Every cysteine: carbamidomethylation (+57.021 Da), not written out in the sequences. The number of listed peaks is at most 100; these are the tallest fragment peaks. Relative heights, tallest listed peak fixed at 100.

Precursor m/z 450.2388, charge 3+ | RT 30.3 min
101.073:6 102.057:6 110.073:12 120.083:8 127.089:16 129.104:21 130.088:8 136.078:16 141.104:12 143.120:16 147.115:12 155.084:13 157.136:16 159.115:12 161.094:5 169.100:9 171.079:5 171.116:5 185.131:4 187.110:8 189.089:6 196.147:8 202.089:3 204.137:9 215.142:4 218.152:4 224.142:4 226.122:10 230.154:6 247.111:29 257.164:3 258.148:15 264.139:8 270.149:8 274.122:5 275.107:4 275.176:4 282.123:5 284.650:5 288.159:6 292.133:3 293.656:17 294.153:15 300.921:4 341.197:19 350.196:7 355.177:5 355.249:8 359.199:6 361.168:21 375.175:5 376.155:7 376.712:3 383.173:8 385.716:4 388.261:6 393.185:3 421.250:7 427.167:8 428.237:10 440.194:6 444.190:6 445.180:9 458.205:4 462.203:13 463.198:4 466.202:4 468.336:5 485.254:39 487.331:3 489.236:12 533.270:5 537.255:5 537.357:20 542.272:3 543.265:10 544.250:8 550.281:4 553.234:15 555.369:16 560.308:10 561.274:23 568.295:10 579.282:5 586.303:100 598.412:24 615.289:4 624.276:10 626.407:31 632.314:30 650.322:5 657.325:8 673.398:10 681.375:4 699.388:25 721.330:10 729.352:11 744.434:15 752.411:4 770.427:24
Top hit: QYTSVAITGSHGK
Confidence: 99%
PTMs: none
Molecular formula: C58H93N17O20
Calculated mass: 1347.6783 Da
Precursor mass error: +12.1 ppm
Intensity explained: 53%
Cleavages seen: 9 of 12
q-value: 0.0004
Organism: Carnobacterium divergens
Observed mass: 1347.695 Da
Stretches of unproven order: Q1-Y2, S4-V5, G9-S10
Peak identities: 101.07: a1, 110.07: imm H, 129.10: y1-H2O, 130.09: y1-NH3, 136.08: imm Y, 143.12: int. VA-CO, 147.12: y1, 157.14: int. AI-CO, 161.09: int. TS-CO, 171.08: int. TS-H2O, 171.12: int. VA, 185.13: int. AI, 187.11: y2-NH3, 189.09: int. TS, 204.14: y2, 215.14: int. IT, 258.15: int. SVA, 264.14: a2, 270.15: int. TSV-H2O, 274.12: b2-H2O, 275.11: b2-NH3, 282.12: int. GSH, 284.65: y6-H2O 2+, 288.16: int. TSV, 292.13: b2, 293.66: y6 2+, 341.20: y3, 350.20: y7 2+, 359.20: int. TSVA, 375.18: b3-H2O, 376.16: b3-NH3, 376.71: y8-H2O 2+, 383.17: int. TGSH, 385.72: y8 2+, 393.19: b3, 462.20: b4-H2O, 485.25: y5, 561.27: b5-H2O, 568.30: y6-H2O, 579.28: b5, 586.30: y6, 632.31: b6-H2O, 650.32: b6, 681.38: y7-H2O, 699.39: y7, 752.41: y8-H2O, 770.43: y8
Likely interfering peptide: RVVISAPASGDM[Oxidation]K, charge 3, m/z 449.58; its peaks: 294.15: y2, 355.25: b3, 466.20: y4, 468.34: b4, 553.23: y5, 555.37: b5, 624.28: y6, 626.41: b6, 721.33: y7

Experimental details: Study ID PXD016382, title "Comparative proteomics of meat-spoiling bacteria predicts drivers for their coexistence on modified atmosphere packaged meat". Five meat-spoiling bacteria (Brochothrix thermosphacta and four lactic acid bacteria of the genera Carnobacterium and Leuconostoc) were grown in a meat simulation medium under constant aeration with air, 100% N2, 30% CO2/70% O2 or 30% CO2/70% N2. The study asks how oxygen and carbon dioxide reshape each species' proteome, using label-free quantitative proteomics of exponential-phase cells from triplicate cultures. Recorded for this sample: material: bacterial cells; medium: meat simulation medium; time: exponential growth phase. Cleaved with trypsin. The measurements used Q Exactive HF-X as the mass spectrometer and HCD for fragmentation.